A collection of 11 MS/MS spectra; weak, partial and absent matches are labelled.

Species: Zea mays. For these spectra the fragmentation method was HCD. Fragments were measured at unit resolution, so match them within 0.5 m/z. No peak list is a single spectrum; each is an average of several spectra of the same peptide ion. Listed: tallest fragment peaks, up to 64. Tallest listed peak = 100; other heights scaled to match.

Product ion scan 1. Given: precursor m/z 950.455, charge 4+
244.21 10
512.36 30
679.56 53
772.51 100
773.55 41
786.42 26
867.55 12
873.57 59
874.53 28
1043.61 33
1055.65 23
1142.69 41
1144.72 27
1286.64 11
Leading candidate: HDRPFTLSM[+15.9949]ANAGPNTNGSQFFFTTVATPWLDNK
Certainty: 60%
Close rivals: another sequence or form 40%
Peak identities:
772.51,y6
873.57,y7
679.56,b12 2+
773.55,y6 isotope
1043.61,y9
874.53,y7 isotope
1144.72,y10
867.55,b7
1286.64,b11
244.21,y2-NH3

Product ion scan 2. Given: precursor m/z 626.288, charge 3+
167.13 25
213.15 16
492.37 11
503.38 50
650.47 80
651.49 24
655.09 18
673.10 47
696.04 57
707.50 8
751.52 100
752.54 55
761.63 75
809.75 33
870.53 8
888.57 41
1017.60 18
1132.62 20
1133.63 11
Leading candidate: GSPNIEM[+15.9949]DEHTFLTNR
Certainty: 90%
Theoretical neutral mass: 1875.8421 Da | Residues whose order the peaks leave open: G1-N4, I5-M7, L13-R16
Peak identities:
751.52,y6
650.47,y5
761.63,y12 2+
696.04,y11-H2O 2+
752.54,y6 isotope
503.38,y4
888.57,y7
651.49,y5 isotope
1132.62,y9
1017.60,y8
1133.63,y9 isotope
870.53,y7-H2O

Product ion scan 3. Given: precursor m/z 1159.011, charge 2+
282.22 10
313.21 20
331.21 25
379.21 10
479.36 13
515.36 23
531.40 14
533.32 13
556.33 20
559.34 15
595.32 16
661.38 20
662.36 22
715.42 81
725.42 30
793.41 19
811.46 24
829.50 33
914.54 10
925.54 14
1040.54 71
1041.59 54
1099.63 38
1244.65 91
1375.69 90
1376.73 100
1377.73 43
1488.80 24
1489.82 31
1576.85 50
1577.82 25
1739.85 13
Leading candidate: FGGDTTYSIMFGPDIC[+57.0215]GYSTK
Certainty: 90%
Theoretical neutral mass: 2316.0079 Da | Residues whose order the peaks leave open: F1-S8, F11-G12, P13-D14, C16-K21
Peak identities:
1244.65,y11
1375.69,y12
715.42,y6
1040.54,y9
1041.59,y9 isotope
829.50,b8
1489.82,b14
811.46,b8-H2O or y7-NH3
1488.80,y13
925.54,y8-H2O
914.54,a9

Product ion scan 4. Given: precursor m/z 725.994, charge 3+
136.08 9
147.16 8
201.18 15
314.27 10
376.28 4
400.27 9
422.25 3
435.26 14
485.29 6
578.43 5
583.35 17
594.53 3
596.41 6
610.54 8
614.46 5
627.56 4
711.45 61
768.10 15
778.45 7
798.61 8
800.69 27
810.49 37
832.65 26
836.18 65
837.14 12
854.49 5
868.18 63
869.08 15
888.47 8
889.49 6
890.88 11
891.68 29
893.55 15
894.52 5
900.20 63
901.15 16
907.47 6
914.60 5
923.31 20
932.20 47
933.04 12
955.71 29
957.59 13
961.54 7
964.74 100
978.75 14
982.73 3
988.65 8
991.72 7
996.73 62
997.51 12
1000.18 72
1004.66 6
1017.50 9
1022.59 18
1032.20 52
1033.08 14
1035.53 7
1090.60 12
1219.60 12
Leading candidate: LAEQAERYEEM[+15.9949]VEFMER
Certainty: 99%
Theoretical neutral mass: 2174.9613 Da | Residues whose order the peaks leave open: E13-F14, M15-R17
Peak identities:
868.18,y13 2+
996.73,y15 2+
711.45,y5
1032.20,y16 2+
932.20,y14 2+
810.49,y6
832.65,y12 2+
768.10,y11 2+
435.26,y3
957.59,y7
1219.60,b10
1090.60,b9
314.27,b3
136.08,Imm-Y
610.54,b10 2+
798.61,b7
961.54,b8
485.29,a5
614.46,a6

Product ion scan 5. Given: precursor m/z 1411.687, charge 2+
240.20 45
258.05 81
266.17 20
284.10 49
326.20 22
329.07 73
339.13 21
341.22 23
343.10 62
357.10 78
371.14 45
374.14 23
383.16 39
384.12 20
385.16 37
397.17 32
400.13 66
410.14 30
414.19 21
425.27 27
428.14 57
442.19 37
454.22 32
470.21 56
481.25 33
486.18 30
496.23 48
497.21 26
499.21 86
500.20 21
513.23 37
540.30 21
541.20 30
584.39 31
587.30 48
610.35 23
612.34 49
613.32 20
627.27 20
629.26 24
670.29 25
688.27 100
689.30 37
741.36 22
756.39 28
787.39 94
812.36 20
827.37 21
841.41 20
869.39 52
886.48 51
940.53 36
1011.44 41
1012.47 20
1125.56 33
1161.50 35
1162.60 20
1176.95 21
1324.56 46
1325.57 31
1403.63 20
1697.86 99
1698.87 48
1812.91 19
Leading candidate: ISGLVAAQEAANPFEYC[+57.0215]DVVTTTTHK
Certainty: 99%
Theoretical neutral mass: 2821.3593 Da | Residues whose order the peaks leave open: I1-G3, Q8-E9, P13-E15, C17-D18, H25-K26
Peak identities:
688.27,y6
1697.86,y14
787.39,y7
258.05,b3
470.21,b5
869.39,b9
886.48,y8
612.34,b7
284.10,y2
587.30,y5
1698.87,y14 isotope
1324.56,y11
371.14,b4
1011.44,b11
513.23,a6
442.19,a5
385.16,y3
689.30,y6 isotope
940.53,b10
1161.50,y10
1125.56,b12
1325.57,y11 isotope
541.20,b6
486.18,y4
670.29,y6-H2O
1176.95,y21 2+
1403.63,precursor-NH3 2+
266.17,y2-H2O
841.41,a9
613.32,b7 isotope
1012.47,b11 isotope
1162.60,y10 isotope

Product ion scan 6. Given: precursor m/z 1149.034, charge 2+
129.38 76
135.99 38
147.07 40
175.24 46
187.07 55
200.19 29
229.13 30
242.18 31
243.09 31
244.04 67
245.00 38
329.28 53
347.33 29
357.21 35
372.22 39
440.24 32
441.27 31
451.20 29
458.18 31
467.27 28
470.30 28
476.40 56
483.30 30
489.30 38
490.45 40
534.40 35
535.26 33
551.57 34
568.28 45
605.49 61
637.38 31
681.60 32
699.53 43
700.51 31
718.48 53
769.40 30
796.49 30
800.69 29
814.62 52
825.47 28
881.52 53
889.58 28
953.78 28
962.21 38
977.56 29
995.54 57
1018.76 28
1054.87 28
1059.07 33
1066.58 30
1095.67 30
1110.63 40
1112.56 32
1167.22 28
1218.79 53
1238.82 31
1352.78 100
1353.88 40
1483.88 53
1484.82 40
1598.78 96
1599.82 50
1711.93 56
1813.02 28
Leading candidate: GEGLQTIDMNQDNYLEESLK
Certainty: 99%
Theoretical neutral mass: 2296.0529 Da | Residues whose order the peaks leave open: G1-E2, S18-L19
Peak identities:
1352.78,y11
1598.78,y13
244.04,b3
605.49,y5
995.54,y8
1711.93,y14
476.40,y4
187.07,b2
1483.88,y12
881.52,y7
718.48,y6
814.62,b8
1599.82,y13 isotope
568.28,b6-H2O
699.53,b7
147.07,y1
1353.88,y11 isotope
1484.82,y12 isotope
1110.63,y9
135.99,Imm-Y
357.21,b4
681.60,b7-H2O
242.18,y2-H2O
1238.82,y10
796.49,b8-H2O
347.33,y3
977.56,y8-H2O
467.27,b5-H2O
1813.02,y15
1018.76,y17-H2O 2+

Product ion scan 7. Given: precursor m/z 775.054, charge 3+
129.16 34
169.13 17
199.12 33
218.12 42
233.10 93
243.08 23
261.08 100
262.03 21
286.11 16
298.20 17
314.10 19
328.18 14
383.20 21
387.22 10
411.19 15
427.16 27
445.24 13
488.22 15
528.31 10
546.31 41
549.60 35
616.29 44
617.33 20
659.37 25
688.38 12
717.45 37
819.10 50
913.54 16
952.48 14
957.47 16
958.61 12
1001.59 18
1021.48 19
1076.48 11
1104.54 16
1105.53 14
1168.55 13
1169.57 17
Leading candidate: FLIAGGGAPEIEM[+15.9949]SM[+15.9949]QLAAWAK
Certainty: 90%
Theoretical neutral mass: 2322.1388 Da | Residues whose order the peaks leave open: F1-L2, I3-A4, P9-E10, I11-E12, S14-Q16, A18-W20, A21-K22
Peak identities:
261.08,b2
233.10,a2
819.10,y14 2+
616.29,b7
218.12,y2
546.31,y5
129.16,y1-H2O
427.16,b4-H2O
659.37,y6
243.08,b2-H2O
617.33,b7 isotope
1021.48,y9
913.54,b10
445.24,b4
1168.55,y10
528.31,y5-H2O
387.22,y3-NH3

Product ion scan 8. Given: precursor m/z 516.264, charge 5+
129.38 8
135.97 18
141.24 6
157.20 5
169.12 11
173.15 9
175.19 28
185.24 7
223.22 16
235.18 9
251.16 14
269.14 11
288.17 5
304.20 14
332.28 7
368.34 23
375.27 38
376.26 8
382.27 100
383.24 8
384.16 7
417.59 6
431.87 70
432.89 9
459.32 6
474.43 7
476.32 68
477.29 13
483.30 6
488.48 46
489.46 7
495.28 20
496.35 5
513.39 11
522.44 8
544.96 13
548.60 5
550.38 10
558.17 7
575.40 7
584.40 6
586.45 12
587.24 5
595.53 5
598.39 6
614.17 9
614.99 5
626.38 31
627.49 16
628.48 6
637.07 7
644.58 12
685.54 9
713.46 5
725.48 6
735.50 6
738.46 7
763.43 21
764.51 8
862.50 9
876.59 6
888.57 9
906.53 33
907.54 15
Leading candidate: HIEDMHVLITTPFHPAYVTAER
Certainty: 99%
Theoretical neutral mass: 2576.2846 Da | Residues whose order the peaks leave open: H1-I2, E3-D4, P12-F13, P15-A16
Peak identities:
382.27,b6 2+
431.87,b7 2+
476.32,y4
488.48,b8 2+
375.27,y3
906.53,y8
626.38,b5
175.19,y1
763.43,b6
495.28,b4
627.49,b5 isotope
223.22,a2
907.54,y8 isotope
304.20,y2
251.16,b2
544.96,b9 2+
644.58,y11 2+
614.17,b16 3+
888.57,y8-H2O
685.54,b12-H2O 2+
862.50,b7
376.26,y3 isotope
764.51,b6 isotope
522.44,y9 2+
575.40,y5
738.46,y6
459.32,y4-NH3
496.35,b4 isotope
595.53,b10 2+
157.20,y1-H2O

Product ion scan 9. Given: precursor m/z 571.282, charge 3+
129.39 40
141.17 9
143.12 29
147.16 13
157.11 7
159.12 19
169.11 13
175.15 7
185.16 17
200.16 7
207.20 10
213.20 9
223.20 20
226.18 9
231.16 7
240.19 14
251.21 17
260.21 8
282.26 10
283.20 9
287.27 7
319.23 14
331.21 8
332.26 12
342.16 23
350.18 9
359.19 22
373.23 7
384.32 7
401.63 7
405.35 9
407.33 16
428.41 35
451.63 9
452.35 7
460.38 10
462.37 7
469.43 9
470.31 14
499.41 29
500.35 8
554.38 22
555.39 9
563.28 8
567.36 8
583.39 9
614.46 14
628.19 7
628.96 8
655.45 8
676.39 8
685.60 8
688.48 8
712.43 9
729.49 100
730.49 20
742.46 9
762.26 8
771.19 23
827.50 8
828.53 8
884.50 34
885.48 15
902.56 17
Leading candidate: HIVGM[+15.9949]TGDGVN[+0.9840]DAPALK
Certainty: 99%
Theoretical neutral mass: 1710.8247 Da | Residues whose order the peaks leave open: H1-I2, V3-G4
Peak identities:
729.49,y7
428.41,y4
884.50,b9
499.41,y5
554.38,b5
730.49,y7 isotope
223.20,a2
251.21,b2
407.33,b4
614.46,y6
147.16,y1
332.26,b3-H2O
712.43,b7
555.39,b5 isotope
655.45,b6
827.50,b8
260.21,y2
331.21,y3
500.35,y5 isotope

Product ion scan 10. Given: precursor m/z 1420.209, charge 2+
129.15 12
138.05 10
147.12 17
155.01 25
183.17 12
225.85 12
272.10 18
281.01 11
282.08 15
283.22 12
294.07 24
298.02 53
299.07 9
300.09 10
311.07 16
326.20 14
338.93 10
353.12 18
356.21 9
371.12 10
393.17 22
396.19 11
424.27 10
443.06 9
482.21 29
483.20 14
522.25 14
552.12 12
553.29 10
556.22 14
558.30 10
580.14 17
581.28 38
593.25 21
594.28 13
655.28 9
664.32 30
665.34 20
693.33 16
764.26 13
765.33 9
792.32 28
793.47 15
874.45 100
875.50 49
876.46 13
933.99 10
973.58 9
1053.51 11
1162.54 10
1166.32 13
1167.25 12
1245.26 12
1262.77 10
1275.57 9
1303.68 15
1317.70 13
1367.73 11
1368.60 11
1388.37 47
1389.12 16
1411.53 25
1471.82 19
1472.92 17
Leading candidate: HC[+57.0215]PNALVNM[+15.9949]ISN[+0.9840]PVNSTVPIAAEVFK
Certainty: 85%
Close rivals: HC[+57.0215]PNALVN[+0.9840]M[+15.9949]ISNPVNSTVPIAAEVFK 10%; HC[+57.0215]PNALVNM[+15.9949]ISNPVN[+0.9840]STVPIAAEVFK 5%
Localization is not certain.
Theoretical neutral mass: 2838.4044 Da | Residues whose order the peaks leave open: H1-C2, P3-A5, N8-M9, I10-N12, P13-V14, N15-T17, P19-I20
Peak identities, taking the likeliest candidate:
874.45,y8
298.02,b2
875.50,y8 isotope
664.32,y6
792.32,b7
294.07,y2
393.17,y3
593.25,y5
1471.82,y14
147.12,y1
1472.92,y14 isotope
580.14,b5
693.33,b6
793.47,b7 isotope
522.25,y4
764.26,a7
1166.32,y22 2+ or b10
552.12,a5
1368.60,b12
1053.51,b9
933.99,b17 2+
1275.57,y12
973.58,y9

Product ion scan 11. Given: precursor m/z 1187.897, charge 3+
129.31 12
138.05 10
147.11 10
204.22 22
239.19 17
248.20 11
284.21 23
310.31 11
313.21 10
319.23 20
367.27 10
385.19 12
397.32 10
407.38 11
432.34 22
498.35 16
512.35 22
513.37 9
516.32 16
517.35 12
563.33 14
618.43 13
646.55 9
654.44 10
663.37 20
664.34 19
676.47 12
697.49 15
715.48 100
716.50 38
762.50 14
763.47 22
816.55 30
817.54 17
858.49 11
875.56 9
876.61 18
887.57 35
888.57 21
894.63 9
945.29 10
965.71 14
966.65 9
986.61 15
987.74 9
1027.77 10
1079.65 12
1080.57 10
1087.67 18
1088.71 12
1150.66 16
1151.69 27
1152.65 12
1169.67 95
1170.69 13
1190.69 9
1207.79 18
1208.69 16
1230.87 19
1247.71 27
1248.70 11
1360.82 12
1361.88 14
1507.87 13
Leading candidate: HTAPGVLSMAN[+0.9840]AGPNTN[+0.9840]GSQFFIC[+57.0215]TVATPWLDGK
Certainty: 40%
Close rivals: HTAPGVLSMANAGPN[+0.9840]TN[+0.9840]GSQFFIC[+57.0215]TVATPWLDGK 20%; HTAPGVLSMANAGPNTN[+0.9840]GSQ[+0.9840]FFIC[+57.0215]TVATPWLDGK 20%; HTAPGVLSMAN[+0.9840]AGPN[+0.9840]TNGSQFFIC[+57.0215]TVATPWLDGK 5%
Localization is not certain.
Peak identities, taking the likeliest candidate:
715.48,y6
716.50,y6 isotope
887.57,y8
816.55,y7
1247.71,y11
1151.69,b12
432.34,y4
763.47,b8
204.22,y2
888.57,y8 isotope
319.23,y3
1087.67,y10
876.61,b9-H2O
239.19,b2
817.54,y7 isotope
697.49,y6-H2O
986.61,y9
965.71,b10
563.33,b6
1507.87,y13
618.43,y5
1152.65,b12 isotope
1088.71,y10 isotope
1360.82,y12
676.47,b7
310.31,b3
407.38,b4
1248.70,y11 isotope
147.11,y1
1190.69,b13-H2O
987.74,y9 isotope
894.63,b9
966.65,b10 isotope